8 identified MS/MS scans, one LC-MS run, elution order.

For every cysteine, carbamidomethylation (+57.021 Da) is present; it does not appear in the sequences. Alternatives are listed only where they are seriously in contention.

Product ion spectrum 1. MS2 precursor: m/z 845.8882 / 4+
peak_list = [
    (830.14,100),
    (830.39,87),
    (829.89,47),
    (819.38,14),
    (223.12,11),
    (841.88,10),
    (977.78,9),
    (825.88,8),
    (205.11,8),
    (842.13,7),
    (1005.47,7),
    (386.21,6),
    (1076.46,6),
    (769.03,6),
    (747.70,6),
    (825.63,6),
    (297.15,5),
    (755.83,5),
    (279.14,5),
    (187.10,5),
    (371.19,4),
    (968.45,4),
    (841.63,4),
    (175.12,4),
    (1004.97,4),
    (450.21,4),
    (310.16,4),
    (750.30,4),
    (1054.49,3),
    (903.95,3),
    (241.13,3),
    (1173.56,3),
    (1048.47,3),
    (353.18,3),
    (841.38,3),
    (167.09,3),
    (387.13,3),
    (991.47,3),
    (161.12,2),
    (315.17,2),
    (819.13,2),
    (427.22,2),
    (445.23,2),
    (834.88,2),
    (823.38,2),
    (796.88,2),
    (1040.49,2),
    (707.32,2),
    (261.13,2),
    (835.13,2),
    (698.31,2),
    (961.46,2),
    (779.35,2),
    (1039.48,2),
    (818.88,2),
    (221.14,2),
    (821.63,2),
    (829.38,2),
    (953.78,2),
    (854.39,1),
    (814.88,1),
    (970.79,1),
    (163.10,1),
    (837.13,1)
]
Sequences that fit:
#1 SGTHNMYREYRDLTVGGAVTQCYRDM[+15.9949]GAR | 90%
Elemental formula: C139H218N46O47S3; Bond coverage: 8 of 28; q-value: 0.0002; Measured neutral mass: 3379.524 Da; Order not fixed by the main ion series: S1-E9, Y10-R11, L13-V15, G16-A18, T20-D25, M26-A28
Peak labels: 175.12 -> y1, 386.21 -> y4-CH4SO, 450.21 -> y4, 698.31 -> b11(2+), 755.83 -> b12(2+), 769.03 -> y20(3+), 779.35 -> y14(2+), 829.89 -> precursor-CH4SO(4+), 830.14 -> precursor-CH4SO(4+) iso1, 830.39 -> precursor-CH4SO(4+) iso2, 841.38 -> precursor-H2O(4+), 841.63 -> precursor-NH3(4+), 841.88 -> precursor-NH3(4+) iso1, 842.13 -> precursor-NH3(4+) iso2, 854.39 -> b14-NH3(2+), 977.78 -> b25(3+), 1004.97 -> b18(2+), 1005.47 -> b18(2+) iso1, 1048.47 -> a9, 1054.49 -> b19(2+), 1076.46 -> b9

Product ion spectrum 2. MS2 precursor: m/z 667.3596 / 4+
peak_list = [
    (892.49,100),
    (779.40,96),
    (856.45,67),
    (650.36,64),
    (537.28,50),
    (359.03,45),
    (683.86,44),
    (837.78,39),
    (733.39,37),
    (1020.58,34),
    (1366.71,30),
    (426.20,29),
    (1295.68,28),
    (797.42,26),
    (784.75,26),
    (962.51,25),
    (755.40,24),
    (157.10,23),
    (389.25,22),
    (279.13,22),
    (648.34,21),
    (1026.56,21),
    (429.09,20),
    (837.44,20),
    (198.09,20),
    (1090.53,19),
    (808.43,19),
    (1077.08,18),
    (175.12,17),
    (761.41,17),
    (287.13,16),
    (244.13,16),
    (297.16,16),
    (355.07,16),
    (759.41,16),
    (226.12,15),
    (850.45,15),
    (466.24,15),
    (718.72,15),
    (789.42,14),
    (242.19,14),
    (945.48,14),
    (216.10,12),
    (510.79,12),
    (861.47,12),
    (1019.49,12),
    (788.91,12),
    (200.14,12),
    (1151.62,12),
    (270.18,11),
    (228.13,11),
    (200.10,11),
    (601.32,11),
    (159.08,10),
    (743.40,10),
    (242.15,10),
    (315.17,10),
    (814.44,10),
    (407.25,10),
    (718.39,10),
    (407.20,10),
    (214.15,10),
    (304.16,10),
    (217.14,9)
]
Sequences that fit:
#1 VGSAAQTKAMKQVAGSMKLELAQYR | 99%
Elemental formula: C114H196N34O35S2; Bond coverage: 21 of 24; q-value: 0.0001; Measured neutral mass: 2665.409 Da; Order not fixed by the main ion series: A5-Q6, G15-S16, Q23-Y24
Peak labels: 157.10 -> b2, 159.08 -> int. SA, 175.12 -> y1, 198.09 -> int. GSA-H2O, 200.10 -> int. AQ, 200.14 -> int. KA, 216.10 -> int. GSA, 226.12 -> b3-H2O, 228.13 -> int. QV, 242.19 -> int. KL, 244.13 -> b3, 287.13 -> int. GSAA, 297.16 -> b4-H2O, 315.17 -> b4, 466.24 -> y3, 510.79 -> y8(2+), 537.28 -> y4, 601.32 -> b12(2+), 648.34 -> y11(2+), 650.36 -> y5, 683.86 -> y12(2+), 718.39 -> y19(3+), 718.72 -> y19(3+) iso1, 733.39 -> y13(2+), 743.40 -> b8, 779.40 -> y6, 784.75 -> y21(3+), 788.91 -> y14-NH3(2+), 789.42 -> y14-NH3(2+) iso1, 797.42 -> y14(2+), 808.43 -> y22(3+), 814.44 -> b9, 837.44 -> y23(3+), 837.78 -> y23(3+) iso1, 856.45 -> y24(3+), 861.47 -> y15(2+), 892.49 -> y7, 945.48 -> b10, 962.51 -> y17(2+), 1020.58 -> y8, 1026.56 -> y18(2+), 1077.08 -> y19(2+), 1151.62 -> y9, 1295.68 -> y11, 1366.71 -> y12

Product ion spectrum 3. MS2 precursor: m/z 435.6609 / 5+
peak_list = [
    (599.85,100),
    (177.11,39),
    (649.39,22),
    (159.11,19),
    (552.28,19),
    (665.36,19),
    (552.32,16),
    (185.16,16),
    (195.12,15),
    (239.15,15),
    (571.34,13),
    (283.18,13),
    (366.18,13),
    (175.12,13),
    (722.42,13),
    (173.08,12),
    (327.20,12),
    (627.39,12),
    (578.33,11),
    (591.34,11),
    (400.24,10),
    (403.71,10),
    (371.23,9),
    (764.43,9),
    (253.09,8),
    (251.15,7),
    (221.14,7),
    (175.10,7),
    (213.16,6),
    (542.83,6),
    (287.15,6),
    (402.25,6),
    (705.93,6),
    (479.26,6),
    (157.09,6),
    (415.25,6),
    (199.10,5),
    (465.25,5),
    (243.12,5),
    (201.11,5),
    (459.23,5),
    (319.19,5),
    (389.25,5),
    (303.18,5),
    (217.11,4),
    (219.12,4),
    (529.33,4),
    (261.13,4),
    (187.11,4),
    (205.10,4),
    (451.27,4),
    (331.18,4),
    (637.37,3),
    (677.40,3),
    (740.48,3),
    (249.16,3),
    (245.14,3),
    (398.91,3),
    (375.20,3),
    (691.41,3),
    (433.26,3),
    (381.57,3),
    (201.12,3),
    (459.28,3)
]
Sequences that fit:
#1 SVIHDIVLVGGSTRIPKVQR | 99%
Elemental formula: C96H168N30O27; Bond coverage: 13 of 19; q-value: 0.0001; Measured neutral mass: 2173.268 Da; Order not fixed by the main ion series: S1-V2, I3-D5, S12-R14, P16-K17
Peak labels: 159.11 -> a2, 175.12 -> y1, 185.16 -> int. VI-CO, 187.11 -> b2, 213.16 -> int. VI, 251.15 -> int. IH, 253.09 -> int. HD, 303.18 -> y2, 327.20 -> int. LVGG, 366.18 -> int. IHD, 400.24 -> y11(3+), 402.25 -> y3, 433.26 -> y12(3+), 465.25 -> int. VIHD, 479.26 -> int. IHDI, 542.83 -> y9(2+), 552.28 -> b5, 571.34 -> y10(2+), 591.34 -> y11-NH3(2+), 599.85 -> y11(2+), 627.39 -> y5, 637.37 -> a6, 649.39 -> y12(2+), 665.36 -> b6, 705.93 -> y13(2+), 740.48 -> y6, 764.43 -> b7

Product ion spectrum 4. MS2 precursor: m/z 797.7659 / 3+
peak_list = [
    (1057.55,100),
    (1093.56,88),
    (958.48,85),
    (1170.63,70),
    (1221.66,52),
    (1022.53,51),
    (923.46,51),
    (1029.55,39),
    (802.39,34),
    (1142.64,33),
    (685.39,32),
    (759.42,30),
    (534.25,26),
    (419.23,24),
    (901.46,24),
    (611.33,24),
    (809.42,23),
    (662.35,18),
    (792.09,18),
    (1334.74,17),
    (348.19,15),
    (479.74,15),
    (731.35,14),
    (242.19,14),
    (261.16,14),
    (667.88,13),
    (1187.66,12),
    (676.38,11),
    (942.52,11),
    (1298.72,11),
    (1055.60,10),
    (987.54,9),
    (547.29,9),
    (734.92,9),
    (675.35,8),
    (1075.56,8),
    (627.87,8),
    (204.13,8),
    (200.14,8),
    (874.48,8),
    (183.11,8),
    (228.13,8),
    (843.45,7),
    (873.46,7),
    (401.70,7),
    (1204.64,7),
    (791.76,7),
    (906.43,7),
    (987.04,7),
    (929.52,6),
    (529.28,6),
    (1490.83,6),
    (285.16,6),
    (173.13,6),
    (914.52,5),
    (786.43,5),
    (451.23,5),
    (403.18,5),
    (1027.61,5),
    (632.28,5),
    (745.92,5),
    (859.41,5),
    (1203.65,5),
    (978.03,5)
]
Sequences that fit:
#1 DMRQTVAVGVIKAVNFKDASGGK | 99%
Elemental formula: C103H175N31O32S; Bond coverage: 19 of 22; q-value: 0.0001; Measured neutral mass: 2390.276 Da; Order not fixed by the main ion series: M2-R3, Q4-T5, G22-K23
Peak labels: 200.14 -> int. KA, 204.13 -> y2, 228.13 -> int. AVG, 242.19 -> int. IK, 261.16 -> y3, 285.16 -> int. AVN, 348.19 -> y4, 401.70 -> b7(2+), 403.18 -> b3, 419.23 -> y5, 451.23 -> b8(2+), 479.74 -> b9(2+), 529.28 -> b10(2+), 534.25 -> y6, 547.29 -> y11(2+), 611.33 -> y12(2+), 632.28 -> b5, 662.35 -> y7, 667.88 -> y13(2+), 676.38 -> b13-H2O(2+), 685.39 -> b13(2+), 731.35 -> b6, 734.92 -> b14(2+), 745.92 -> y15(2+), 759.42 -> y22(3+), 791.76 -> precursor-H2O(3+), 792.09 -> precursor-NH3(3+), 802.39 -> b7, 809.42 -> y8, 873.46 -> a8, 901.46 -> b8, 906.43 -> y9-NH3, 923.46 -> y9, 929.52 -> b17(2+), 958.48 -> b9, 978.03 -> b18-H2O(2+), 987.04 -> b18(2+), 987.54 -> b18(2+) iso1, 1022.53 -> y10, 1029.55 -> a10, 1057.55 -> b10, 1075.56 -> y11-H2O, 1093.56 -> y11, 1142.64 -> a11, 1170.63 -> b11, 1203.65 -> y12-H2O, 1204.64 -> y12-NH3, 1221.66 -> y12, 1298.72 -> b12, 1334.74 -> y13, 1490.83 -> y15

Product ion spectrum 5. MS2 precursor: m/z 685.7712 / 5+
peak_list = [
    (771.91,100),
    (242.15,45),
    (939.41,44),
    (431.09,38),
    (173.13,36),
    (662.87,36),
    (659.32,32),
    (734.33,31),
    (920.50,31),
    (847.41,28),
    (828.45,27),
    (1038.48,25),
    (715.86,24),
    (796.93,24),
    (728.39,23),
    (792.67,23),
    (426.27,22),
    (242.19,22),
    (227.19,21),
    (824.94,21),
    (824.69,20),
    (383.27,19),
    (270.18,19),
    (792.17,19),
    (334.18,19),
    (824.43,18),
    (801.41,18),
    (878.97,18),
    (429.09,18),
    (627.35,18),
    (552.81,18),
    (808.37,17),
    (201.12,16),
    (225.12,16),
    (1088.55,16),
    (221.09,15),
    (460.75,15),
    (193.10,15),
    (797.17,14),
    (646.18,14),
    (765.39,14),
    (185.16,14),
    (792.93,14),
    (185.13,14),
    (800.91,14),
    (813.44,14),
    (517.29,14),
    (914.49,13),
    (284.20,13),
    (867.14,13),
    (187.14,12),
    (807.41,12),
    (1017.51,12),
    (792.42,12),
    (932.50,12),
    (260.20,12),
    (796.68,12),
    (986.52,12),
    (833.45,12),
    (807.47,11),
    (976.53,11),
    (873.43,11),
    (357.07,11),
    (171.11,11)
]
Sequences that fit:
#1 IQEAGTEVVKAKAGAGSATLSMAYAGARFAGSLLK | 90%
Elemental formula: C150H250N42O47S; Bond coverage: 12 of 34; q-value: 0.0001; Measured neutral mass: 3423.820 Da; Order not fixed by the main ion series: I1-Q2, E3-V9, K10-A15, G16-S17, Y24-S32, L34-K35
Peak labels: 187.14 -> y3(2+), 225.12 -> b2-NH3, 242.15 -> b2, 242.19 -> y2-H2O, 260.20 -> y2, 627.35 -> y12(2+), 662.87 -> y13(2+), 728.39 -> y14(2+), 771.91 -> y15(2+), 828.45 -> y16(2+), 833.45 -> y26(3+), 878.97 -> y17(2+), 914.49 -> y18(2+), 976.53 -> b21-H2O(2+), 986.52 -> y20(2+)

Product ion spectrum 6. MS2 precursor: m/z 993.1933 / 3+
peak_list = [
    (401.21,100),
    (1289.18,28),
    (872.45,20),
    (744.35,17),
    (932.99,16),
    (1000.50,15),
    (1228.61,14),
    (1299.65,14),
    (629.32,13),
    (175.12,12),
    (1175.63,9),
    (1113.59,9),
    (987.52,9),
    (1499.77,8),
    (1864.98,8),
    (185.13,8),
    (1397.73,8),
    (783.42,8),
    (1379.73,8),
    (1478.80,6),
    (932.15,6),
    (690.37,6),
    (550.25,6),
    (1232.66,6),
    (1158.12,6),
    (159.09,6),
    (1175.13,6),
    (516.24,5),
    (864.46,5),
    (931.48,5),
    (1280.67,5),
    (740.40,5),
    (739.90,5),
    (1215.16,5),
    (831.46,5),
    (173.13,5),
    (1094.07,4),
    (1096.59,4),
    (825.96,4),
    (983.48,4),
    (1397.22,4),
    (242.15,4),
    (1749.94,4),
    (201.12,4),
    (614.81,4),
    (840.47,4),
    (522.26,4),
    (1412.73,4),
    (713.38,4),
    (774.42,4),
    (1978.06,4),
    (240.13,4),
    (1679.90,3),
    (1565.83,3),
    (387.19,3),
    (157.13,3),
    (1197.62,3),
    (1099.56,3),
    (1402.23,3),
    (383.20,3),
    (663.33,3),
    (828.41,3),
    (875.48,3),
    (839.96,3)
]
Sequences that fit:
#1 IASDYLKGRVFEVSLADLQKDIDPER | 99%
Elemental formula: C132H213N35O43; Bond coverage: 19 of 25; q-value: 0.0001; Measured neutral mass: 2976.558 Da; Order not fixed by the main ion series: I1-A2, S3-D4, G8-R9, V10-E12, P24-E25
Peak labels: 157.13 -> a2, 173.13 -> int. SL-CO, 175.12 -> y1, 185.13 -> b2, 201.12 -> int. SL, 242.15 -> int. LQ, 383.20 -> y3-H2O, 387.19 -> b4, 401.21 -> y3, 516.24 -> y4, 522.26 -> a5, 550.25 -> b5, 614.81 -> y10(2+), 629.32 -> y5, 663.33 -> b6, 690.37 -> b12(2+), 739.90 -> b13(2+), 740.40 -> b13(2+) iso1, 744.35 -> y6, 783.42 -> b14(2+), 839.96 -> b15(2+), 840.47 -> b15(2+) iso1, 872.45 -> y7, 875.48 -> b16(2+), 932.99 -> b17(2+), 983.48 -> y8-NH3, 987.52 -> y17(2+), 1000.50 -> y8, 1094.07 -> y19(2+), 1113.59 -> y9, 1158.12 -> y20(2+), 1175.13 -> b21(2+), 1175.63 -> b21(2+) iso1, 1228.61 -> y10, 1280.67 -> b23-NH3(2+), 1289.18 -> b23(2+), 1299.65 -> y11, 1379.73 -> b12, 1397.22 -> y24(2+), 1397.73 -> y24(2+) iso1, 1402.23 -> b25(2+), 1412.73 -> y12, 1478.80 -> b13, 1499.77 -> y13, 1565.83 -> b14, 1749.94 -> b16, 1864.98 -> b17, 1978.06 -> b18

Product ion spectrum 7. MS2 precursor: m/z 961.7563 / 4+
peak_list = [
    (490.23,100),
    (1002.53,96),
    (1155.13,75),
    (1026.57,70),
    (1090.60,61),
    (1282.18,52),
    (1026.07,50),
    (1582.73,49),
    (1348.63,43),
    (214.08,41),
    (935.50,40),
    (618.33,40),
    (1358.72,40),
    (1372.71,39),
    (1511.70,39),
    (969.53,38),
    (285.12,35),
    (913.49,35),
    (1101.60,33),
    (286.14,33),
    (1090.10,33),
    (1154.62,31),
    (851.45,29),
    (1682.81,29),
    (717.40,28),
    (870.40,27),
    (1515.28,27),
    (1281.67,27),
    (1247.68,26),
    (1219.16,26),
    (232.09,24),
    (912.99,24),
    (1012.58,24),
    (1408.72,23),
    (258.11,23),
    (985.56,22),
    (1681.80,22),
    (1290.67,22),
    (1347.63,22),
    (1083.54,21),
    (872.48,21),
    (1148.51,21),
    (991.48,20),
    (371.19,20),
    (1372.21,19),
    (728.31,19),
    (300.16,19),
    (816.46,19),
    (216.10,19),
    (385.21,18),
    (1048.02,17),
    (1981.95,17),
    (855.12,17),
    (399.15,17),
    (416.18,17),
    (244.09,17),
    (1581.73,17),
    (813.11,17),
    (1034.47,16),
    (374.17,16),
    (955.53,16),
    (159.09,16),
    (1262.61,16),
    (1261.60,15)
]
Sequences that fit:
#1 NELNAKVRMLREELQLLQEQGSYVGEVVKPMDK | 90%
Elemental formula: C166H279N47O53S2; Bond coverage: 14 of 32; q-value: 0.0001; Measured neutral mass: 3842.996 Da; Order not fixed by the main ion series: N1-E2, L3-Q15, G21-S22, G25-E26, P30-K33
Peak labels: 216.10 -> a2, 244.09 -> b2, 286.14 -> int. VGE, 371.19 -> int. ELQ, 385.21 -> int. VGEV, 490.23 -> y4, 618.33 -> y5, 717.40 -> y6, 816.46 -> y7, 912.99 -> b15(2+), 913.49 -> b15(2+) iso1, 969.53 -> b16(2+), 1002.53 -> y9, 1026.07 -> b17(2+), 1026.57 -> b17(2+) iso1, 1090.10 -> b18(2+), 1090.60 -> b18(2+) iso1, 1101.60 -> y10, 1154.62 -> b19(2+), 1155.13 -> b19(2+) iso1, 1281.67 -> b22-H2O(2+), 1282.18 -> b22-NH3(2+), 1290.67 -> b22(2+), 1372.21 -> b23(2+), 1372.71 -> b23(2+) iso1, 1408.72 -> y13
Further peaks fit a co-eluting peptide: SGSAADTQAIADIVAYSLNYHENQTNK, charge 3, m/z 961.13; its peaks: 232.09 -> b3, 374.17 -> b5, 870.40 -> y7, 1347.63 -> y11, 1581.73 -> y13

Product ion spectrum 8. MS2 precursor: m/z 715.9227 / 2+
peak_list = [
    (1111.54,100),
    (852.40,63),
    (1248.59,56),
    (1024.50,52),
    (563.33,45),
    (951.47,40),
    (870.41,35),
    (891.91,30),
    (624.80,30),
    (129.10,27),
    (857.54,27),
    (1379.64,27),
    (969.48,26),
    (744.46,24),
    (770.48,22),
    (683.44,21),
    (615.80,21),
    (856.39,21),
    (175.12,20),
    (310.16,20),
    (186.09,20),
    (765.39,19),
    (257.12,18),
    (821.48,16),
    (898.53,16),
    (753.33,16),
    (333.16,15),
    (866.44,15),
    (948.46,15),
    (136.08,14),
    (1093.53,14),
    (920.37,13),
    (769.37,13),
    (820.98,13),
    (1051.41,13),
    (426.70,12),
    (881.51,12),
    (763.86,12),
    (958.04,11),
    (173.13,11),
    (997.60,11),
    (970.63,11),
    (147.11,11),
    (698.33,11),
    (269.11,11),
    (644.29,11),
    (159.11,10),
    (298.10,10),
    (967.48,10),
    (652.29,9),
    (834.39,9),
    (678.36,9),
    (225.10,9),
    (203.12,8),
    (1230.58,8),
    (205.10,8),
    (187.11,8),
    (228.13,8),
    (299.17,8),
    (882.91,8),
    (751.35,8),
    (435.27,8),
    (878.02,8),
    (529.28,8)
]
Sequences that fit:
#1 FGANAILGVSLAVAK | 90%
Elemental formula: C66H111N17O18; Bond coverage: 5 of 14; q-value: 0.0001; Measured neutral mass: 1429.831 Da; Order not fixed by the main ion series: F1-G2, A3-A5, G8-A14
Peak labels: 129.10 -> y1-H2O, 147.11 -> y1, 205.10 -> b2, 744.46 -> y8, 857.54 -> y9, 970.63 -> y10
Further peaks fit a co-eluting peptide: VSICHTATVIANAFMHSGTTSDQFLR, charge 4, m/z 716.85; its peaks: 175.12 -> y1, 187.11 -> b2, 435.27 -> y3, 563.33 -> y4, 678.36 -> y5, 698.33 -> b6, 765.39 -> y6, 769.37 -> b7, 866.44 -> y7, 870.41 -> b8, 967.48 -> y8, 969.48 -> b9, 1024.50 -> y9, 1111.54 -> y10, 1248.59 -> y11, 1379.64 -> y12

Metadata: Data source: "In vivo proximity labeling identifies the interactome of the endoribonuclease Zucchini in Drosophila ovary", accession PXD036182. Sample species: Drosophila melanogaster. The sample: material: ovary; genotype: transgenic Zucchini-TurboID; treatment: bait: Zucchini-TurboID; extract: streptavidin-enriched biotinylated peptides. Proteins were digested with trypsin. The measurements used Orbitrap Eclipse as the mass spectrometer and HCD for fragmentation.